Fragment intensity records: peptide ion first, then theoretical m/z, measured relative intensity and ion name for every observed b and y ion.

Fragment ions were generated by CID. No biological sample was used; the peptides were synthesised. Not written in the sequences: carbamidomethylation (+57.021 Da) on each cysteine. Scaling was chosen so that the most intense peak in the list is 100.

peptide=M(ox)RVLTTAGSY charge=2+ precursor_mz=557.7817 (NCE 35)
182.081 <27.88> (y1)
269.113 <24.62> (y2)
304.144 <3.23> (b2)
309.176 <1.22> (b5²⁺)
326.135 <22.24> (y3)
395.218 <4.97> (b7²⁺)
397.172 <13.21> (y4)
403.212 <6.81> (b3)
423.729 <17.44> (b8²⁺)
467.245 <100.00> (b9²⁺)
484.264 <1.66> (y9²⁺)
498.219 <20.31> (y5)
516.296 <41.19> (b4)
599.267 <27.51> (y6)
617.344 <29.17> (b5)
712.351 <4.00> (y7)
718.392 <27.49> (b6)
789.429 <67.48> (b7)
811.420 <3.37> (y8)
846.450 <40.84> (b8)
933.482 <50.29> (b9)
967.521 <0.03> (y9)

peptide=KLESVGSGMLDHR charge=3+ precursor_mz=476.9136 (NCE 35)
156.593 <4.55> (y2²⁺)
175.119 <6.04> (y1)
186.118 <0.47> (b3²⁺)
214.106 <2.93> (y3²⁺)
242.186 <2.75> (b2)
270.648 <12.82> (y4²⁺)
279.168 <0.68> (b5²⁺)
307.679 <0.37> (b6²⁺)
312.178 <40.28> (y2)
336.168 <6.49> (y5²⁺)
351.195 <0.99> (b7²⁺)
364.679 <11.72> (y6²⁺)
371.229 <9.25> (b3)
379.706 <2.81> (b8²⁺)
408.195 <8.92> (y7²⁺)
427.205 <36.72> (y3)
436.706 <15.19> (y8²⁺)
445.226 <3.81> (b9²⁺)
458.261 <4.68> (b4)
486.240 <3.00> (y9²⁺)
501.768 <0.75> (b10²⁺)
529.756 <14.39> (y10²⁺)
540.289 <38.87> (y4)
557.329 <6.30> (b5)
559.282 <0.62> (b11²⁺)
594.277 <43.60> (y11²⁺)
614.351 <7.79> (b6)
627.811 <6.29> (b12²⁺)
650.819 <100.00> (y12²⁺)
671.329 <7.62> (y5)
701.383 <4.25> (b7)
728.351 <8.35> (y6)
758.404 <24.38> (b8)
815.383 <2.85> (y7)
872.404 <10.00> (y8)
889.445 <15.05> (b9)
971.473 <1.14> (y9)
1002.529 <1.08> (b10)
1058.505 <1.11> (y10)
1117.556 <4.11> (b11)

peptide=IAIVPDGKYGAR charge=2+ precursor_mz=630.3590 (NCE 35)
185.128 <3.45> (b2)
246.156 <0.51> (y2)
298.213 <16.69> (b3)
303.178 <0.79> (y3)
326.182 <0.58> (y6²⁺)
383.696 <0.49> (y7²⁺)
397.281 <6.97> (b4)
432.222 <16.06> (y8²⁺)
466.241 <2.53> (y4)
479.274 <0.54> (b9²⁺)
481.756 <16.00> (y9²⁺)
494.334 <0.48> (b5)
507.785 <1.54> (b10²⁺)
538.298 <14.39> (y10²⁺)
543.303 <0.50> (b11²⁺)
573.817 <10.98> (y11²⁺)
594.336 <1.21> (y5)
609.361 <0.72> (b6)
651.357 <4.53> (y6)
666.382 <0.22> (b7)
766.384 <2.32> (y7)
794.477 <0.40> (b8)
863.437 <100.00> (y8)
957.540 <0.43> (b9)
962.505 <9.17> (y9)
1014.562 <2.17> (b10)
1075.589 <2.87> (y10)
1085.599 <0.66> (b11)
1146.627 <0.18> (y11)

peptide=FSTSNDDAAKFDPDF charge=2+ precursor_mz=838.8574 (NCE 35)
235.108 <0.26> (b2)
281.113 <2.36> (y2)
336.155 <0.59> (b3)
378.166 <52.88> (y3)
420.200 <0.23> (y7²⁺)
423.187 <0.74> (b4)
493.193 <9.92> (y4)
519.230 <1.03> (b10²⁺)
537.230 <1.66> (b5)
627.767 <1.36> (y11²⁺)
640.261 <8.60> (y5)
650.278 <10.69> (b12²⁺)
652.257 <4.75> (b6)
671.283 <1.39> (y12²⁺)
698.804 <2.53> (b13²⁺)
721.807 <14.26> (y13²⁺)
756.318 <38.48> (b14²⁺)
765.323 <5.13> (y14²⁺)
767.284 <8.48> (b7)
768.356 <38.79> (y6)
838.321 <0.15> (b8)
909.358 <9.26> (b9)
910.430 <15.42> (y8)
1025.457 <12.29> (y9)
1037.453 <13.76> (b10)
1140.484 <9.57> (y10)
1184.522 <16.87> (b11)
1254.527 <7.75> (y11)
1299.549 <100.00> (b12)
1341.559 <7.03> (y12)
1396.602 <0.30> (b13)
1442.607 <2.33> (y13)
1511.629 <0.96> (b14)
1529.639 <0.21> (y14)

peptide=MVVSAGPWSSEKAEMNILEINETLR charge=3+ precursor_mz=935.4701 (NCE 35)
288.203 <3.12> (y2)
330.185 <2.29> (b3)
373.214 <1.59> (y6²⁺)
389.251 <6.52> (y3)
417.217 <3.78> (b4)
488.254 <3.15> (b5)
494.277 <1.56> (y8²⁺)
518.293 <9.23> (y4)
545.275 <4.65> (b6)
630.308 <3.37> (b12²⁺)
632.336 <41.33> (y5)
642.328 <1.61> (b7)
673.361 <6.44> (y11²⁺)
730.348 <8.54> (b14²⁺)
737.882 <4.53> (y12²⁺)
745.420 <38.67> (y6)
773.401 <5.50> (y13²⁺)
795.868 <9.16> (b15²⁺)
828.407 <8.44> (b8)
837.448 <6.72> (y14²⁺)
852.890 <15.95> (b16²⁺)
874.463 <59.03> (y7)
901.969 <20.74> (y15²⁺)
915.439 <29.39> (b9)
945.485 <3.06> (y16²⁺)
965.974 <10.92> (b18²⁺)
987.547 <100.00> (y8)
1002.471 <5.62> (b10)
1082.041 <5.73> (y18²⁺)
1087.037 <10.16> (b20²⁺)
1100.631 <11.81> (y9)
1130.568 <11.82> (y19²⁺)
1131.514 <51.81> (b11)
1159.078 <15.52> (y20²⁺)
1208.580 <13.35> (b22²⁺)
1214.674 <11.47> (y10)
1238.113 <6.67> (y22²⁺)
1259.104 <7.13> (b23²⁺)
1259.609 <21.28> (b12)
1330.646 <10.93> (b13)
1337.181 <2.43> (y24²⁺)
1345.714 <4.50> (y11)
1459.689 <4.68> (b14)
1474.757 <2.25> (y12)
1545.794 <0.99> (y13)
1590.729 <1.64> (b15)
1673.889 <0.43> (y14)
1704.772 <1.06> (b16)
1802.932 <0.26> (y15)
1817.856 <0.30> (b17)

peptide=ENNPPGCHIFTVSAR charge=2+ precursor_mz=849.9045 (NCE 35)
244.093 <0.83> (b2)
246.156 <0.23> (y2)
333.188 <5.26> (y3)
358.136 <1.66> (b3)
397.232 <0.30> (y7²⁺)
432.257 <1.69> (y4)
455.188 <0.34> (b4)
510.222 <0.34> (b9²⁺)
533.304 <5.96> (y5)
552.241 <0.79> (b5)
574.287 <1.80> (y10²⁺)
609.263 <0.69> (b6)
622.814 <6.04> (y11²⁺)
634.280 <0.68> (b11²⁺)
671.340 <100.00> (y12²⁺)
680.373 <14.42> (y6)
727.330 <1.30> (b13²⁺)
728.362 <14.48> (y13²⁺)
762.849 <0.94> (b14²⁺)
769.293 <4.40> (b7)
785.383 <7.26> (y14²⁺)
793.457 <8.35> (y7)
906.352 <2.42> (b8)
930.516 <8.06> (y8)
1019.436 <6.84> (b9)
1090.546 <3.23> (y9)
1147.568 <4.00> (y10)
1166.505 <5.06> (b10)
1244.620 <18.14> (y11)
1267.552 <0.73> (b11)
1341.673 <8.92> (y12)
1366.621 <4.33> (b12)
1453.653 <0.45> (b13)
1455.716 <0.50> (y13)
1524.690 <3.54> (b14)
1569.759 <0.16> (y14)

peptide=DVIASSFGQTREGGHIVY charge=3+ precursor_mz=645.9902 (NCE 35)
182.081 <0.26> (y1)
215.103 <7.18> (b2)
266.150 <0.08> (y4²⁺)
281.150 <0.45> (y2)
323.171 <0.21> (y6²⁺)
328.187 <7.86> (b3)
394.234 <0.25> (y3)
399.224 <4.57> (b4)
465.743 <1.81> (y8²⁺)
486.256 <2.44> (b5)
516.267 <3.03> (y9²⁺)
531.293 <1.14> (y4)
573.288 <4.32> (b6)
580.296 <4.09> (y10²⁺)
581.796 <3.40> (b11²⁺)
588.314 <2.28> (y5)
608.807 <11.87> (y11²⁺)
645.336 <0.02> (y6)
682.341 <8.31> (y12²⁺)
703.339 <1.74> (b14²⁺)
720.356 <2.28> (b7)
725.857 <15.32> (y13²⁺)
769.373 <43.48> (y14²⁺)
771.868 <1.17> (b15²⁺)
774.378 <3.18> (y7)
777.378 <1.55> (b8)
804.892 <78.81> (y15²⁺)
828.410 <4.08> (b16²⁺)
861.434 <100.00> (y16²⁺)
877.945 <14.70> (b17²⁺)
905.436 <0.87> (b9)
930.479 <0.22> (y8)
1006.484 <0.63> (b10)
1031.527 <0.20> (y9)
1162.585 <0.21> (b11)
1216.607 <0.03> (y11)

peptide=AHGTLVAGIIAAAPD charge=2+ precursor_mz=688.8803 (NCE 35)
209.103 <0.11> (b2)
231.098 <37.79> (y2)
266.125 <0.15> (b3)
302.135 <8.89> (y3)
354.195 <0.34> (b8²⁺)
367.172 <0.34> (b4)
373.172 <1.82> (y4)
444.209 <3.74> (y5)
467.279 <1.86> (b10²⁺)
480.257 <2.53> (b5)
502.798 <5.87> (b11²⁺)
538.317 <16.80> (b12²⁺)
557.293 <11.91> (y6)
573.835 <19.89> (b13²⁺)
579.325 <7.09> (b6)
622.362 <42.68> (b14²⁺)
650.362 <8.27> (b7)
653.362 <7.04> (y14²⁺)
670.377 <30.91> (y7)
707.383 <2.69> (b8)
727.398 <1.63> (y8)
798.436 <3.68> (y9)
820.468 <12.63> (b9)
897.504 <2.15> (y10)
933.552 <11.04> (b10)
1004.589 <7.15> (b11)
1010.588 <0.47> (y11)
1075.626 <19.17> (b12)
1111.636 <0.62> (y12)
1146.663 <100.00> (b13)
1168.657 <0.12> (y13)
1243.716 <0.53> (b14)

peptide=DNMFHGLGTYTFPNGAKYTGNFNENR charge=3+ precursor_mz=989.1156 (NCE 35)
289.162 <1.45> (y2)
323.126 <0.93> (b5²⁺)
340.162 <1.88> (y5²⁺)
361.118 <3.21> (b3)
397.183 <1.18> (y6²⁺)
408.179 <0.25> (b7²⁺)
418.204 <1.29> (y3)
476.218 <0.66> (y8²⁺)
487.213 <1.64> (b9²⁺)
508.186 <2.16> (b4)
532.247 <5.16> (y4)
619.269 <2.56> (b11²⁺)
621.797 <4.93> (y10²⁺)
645.245 <17.68> (b5)
657.315 <3.40> (y11²⁺)
679.316 <5.00> (y5)
702.266 <9.03> (b6)
741.330 <3.89> (b13²⁺)
742.847 <7.78> (y13²⁺)
791.374 <47.56> (y14²⁺)
793.359 <7.95> (y6)
798.351 <5.61> (b14²⁺)
815.350 <23.46> (b7)
850.380 <17.53> (y7)
862.380 <6.36> (b16²⁺)
864.908 <8.50> (y15²⁺)
872.372 <9.77> (b8)
915.432 <20.67> (y16²⁺)
926.428 <3.91> (b17²⁺)
951.428 <100.00> (y8)
973.420 <11.61> (b9)
996.964 <6.10> (y17²⁺)
1007.959 <3.55> (b18²⁺)
1047.487 <10.90> (y18²⁺)
1058.483 <3.16> (b19²⁺)
1075.998 <58.79> (y19²⁺)
1114.491 <33.59> (y9)
1132.540 <24.16> (y20²⁺)
1136.483 <12.66> (b10)
1161.051 <96.48> (y21²⁺)
1217.550 <3.94> (b22²⁺)
1229.580 <53.32> (y22²⁺)
1237.531 <7.68> (b11)
1242.586 <9.96> (y10)
1274.571 <2.41> (b23²⁺)
1313.623 <3.00> (y11)
1339.092 <5.38> (b24²⁺)
1368.635 <7.43> (y24²⁺)
1370.645 <5.22> (y12)
1384.599 <17.44> (b12)
1425.656 <1.14> (y25²⁺)
1481.652 <0.14> (b13)
1484.688 <2.19> (y13)
1581.740 <12.85> (y14)
1595.695 <3.50> (b14)
1652.716 <1.19> (b15)
1723.753 <1.81> (b16)
1728.809 <1.06> (y15)
1829.857 <0.85> (y16)
1851.848 <0.51> (b17)

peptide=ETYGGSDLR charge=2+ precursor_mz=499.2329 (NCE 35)
175.119 <4.42> (y1)
231.098 <2.15> (b2)
274.145 <0.07> (y5²⁺)
288.203 <7.97> (y2)
302.656 <0.21> (y6²⁺)
384.188 <33.47> (y7²⁺)
394.161 <1.00> (b3)
403.230 <9.65> (y3)
451.182 <3.04> (b4)
490.262 <100.00> (y4)
508.204 <0.41> (b5)
547.283 <15.87> (y5)
595.236 <0.92> (b6)
604.305 <26.05> (y6)
710.263 <2.25> (b7)
767.368 <11.19> (y7)
823.347 <0.91> (b8)
868.416 <0.21> (y8)

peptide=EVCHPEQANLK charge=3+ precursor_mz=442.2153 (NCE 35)
147.113 <0.62> (y1)
223.142 <0.64> (y4²⁺)
229.118 <0.39> (b2)
260.197 <0.87> (y2)
287.171 <2.08> (y5²⁺)
312.134 <0.09> (b5²⁺)
351.693 <0.08> (y6²⁺)
374.240 <1.93> (y3)
376.655 <0.29> (b6²⁺)
389.149 <0.03> (b3)
400.219 <10.66> (y7²⁺)
445.277 <5.28> (y4)
468.749 <100.00> (y8²⁺)
526.208 <0.32> (b4)
533.225 <1.10> (b9²⁺)
548.764 <68.70> (y9²⁺)
573.336 <10.67> (y5)
598.298 <0.38> (y10²⁺)
623.261 <0.27> (b5)
702.378 <0.13> (y6)
752.303 <0.15> (b6)
799.431 <0.19> (y7)
936.490 <0.05> (y8)